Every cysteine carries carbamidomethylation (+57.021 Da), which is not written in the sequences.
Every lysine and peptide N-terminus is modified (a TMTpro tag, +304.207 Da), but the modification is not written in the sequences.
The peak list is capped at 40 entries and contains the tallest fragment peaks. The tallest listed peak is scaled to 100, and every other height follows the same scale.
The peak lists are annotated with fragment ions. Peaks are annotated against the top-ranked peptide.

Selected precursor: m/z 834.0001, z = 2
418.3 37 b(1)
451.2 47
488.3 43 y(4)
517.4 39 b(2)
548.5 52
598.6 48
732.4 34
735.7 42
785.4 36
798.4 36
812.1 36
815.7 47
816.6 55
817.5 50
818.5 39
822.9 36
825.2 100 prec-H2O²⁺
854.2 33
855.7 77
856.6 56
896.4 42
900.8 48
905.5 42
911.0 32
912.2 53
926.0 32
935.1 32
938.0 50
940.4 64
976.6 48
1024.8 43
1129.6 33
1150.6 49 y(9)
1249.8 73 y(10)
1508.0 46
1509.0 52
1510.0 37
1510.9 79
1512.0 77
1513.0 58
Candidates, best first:
1) LVFCLLELLSR | 90%
Molecular formula: C71[13C]7H132N16[15N]2O19S
Monoisotopic mass: 1665.9812 Da
Precursor error: +2.6 ppm
Intensity explained: 18%
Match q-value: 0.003

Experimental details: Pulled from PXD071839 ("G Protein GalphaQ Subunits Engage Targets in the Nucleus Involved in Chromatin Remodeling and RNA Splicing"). The sample was obtained from Homo sapiens. Recorded for this sample: strain: HEK293A; material: cells; extract: streptavidin pulldown of biotinylated proteins; multiplexed conditions: Galphaq(Q209L)-TurboID, Galphaq(wild type)-TurboID, TurboID-CaaX control. Peptides were generated by digestion with trypsin. The peptide ions were fragmented by CID; the mass spectrometer was Orbitrap Fusion. Expect fragment mass errors of up to 0.5 m/z.